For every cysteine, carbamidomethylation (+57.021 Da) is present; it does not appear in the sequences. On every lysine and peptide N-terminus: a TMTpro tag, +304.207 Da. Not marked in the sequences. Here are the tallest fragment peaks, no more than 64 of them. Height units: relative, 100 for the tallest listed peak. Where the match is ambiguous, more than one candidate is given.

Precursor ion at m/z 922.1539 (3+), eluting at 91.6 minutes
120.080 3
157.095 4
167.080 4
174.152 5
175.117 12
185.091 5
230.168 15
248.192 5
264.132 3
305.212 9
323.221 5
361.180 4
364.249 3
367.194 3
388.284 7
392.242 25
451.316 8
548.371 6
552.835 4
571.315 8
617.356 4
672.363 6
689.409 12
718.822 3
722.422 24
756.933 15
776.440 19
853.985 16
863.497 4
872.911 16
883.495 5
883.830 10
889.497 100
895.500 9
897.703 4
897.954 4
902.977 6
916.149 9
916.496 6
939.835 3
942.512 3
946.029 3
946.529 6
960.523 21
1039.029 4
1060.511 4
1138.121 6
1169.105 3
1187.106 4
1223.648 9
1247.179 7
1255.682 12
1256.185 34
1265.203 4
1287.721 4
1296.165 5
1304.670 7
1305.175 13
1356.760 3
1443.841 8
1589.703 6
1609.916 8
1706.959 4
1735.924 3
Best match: SPSLSPSPPS[Phospho]PLEKTPLGER
Confidence: likely
Could also be: SPSLSPSPPS[Phospho]PIEKTPLGER (long shot)
The I/L forms fit the peaks equally well.
Measured neutral mass: 2763.440 Da
Peak assignments (top candidate): 889.497 = parent-H3PO4+++ | 392.242 = b1+ | 722.422 = y10++ | 960.523 = b7+ | 776.440 = b5+ | 853.985 = y13-H3PO4++ | 756.933 = y11-H3PO4++ | 689.409 = b4+ | 175.117 = y1+ | 1223.648 = b10-H3PO4+ | 305.212 = intact tag | 916.149 = parent-H2O+++ | 571.315 = y5+ | 1609.916 = y12-H3PO4+ | 1443.841 = y10+ | 902.977 = y13++ | 1138.121 = y19-H3PO4++ | 672.363 = y6+ | 946.529 = y15-H3PO4++ isotope | 185.091 = internal PS | 157.095 = internal PS-CO | 552.835 = y7++ | 361.180 = y3+ | 167.080 = internal PS-H2O | 617.356 = y8++ | 1706.959 = y13-H3PO4+ | 1187.106 = y19++ | 946.029 = y15-H3PO4++ | 942.512 = b7-H2O+ | 364.249 = a1+

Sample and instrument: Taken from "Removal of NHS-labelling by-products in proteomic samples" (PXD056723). The study's record names Homo sapiens and Bos taurus. Conditions of this sample: strain: Expi293; material: cell line tryptic peptides; treatment: pooled quench conditions; extract: phosphopeptide enriched (Zr IMAC); pooled channels: Tris, hydroxylamine, methylamine quench. Cleavage enzyme: trypsin. Which instrument and fragmentation? Orbitrap Ascend and HCD.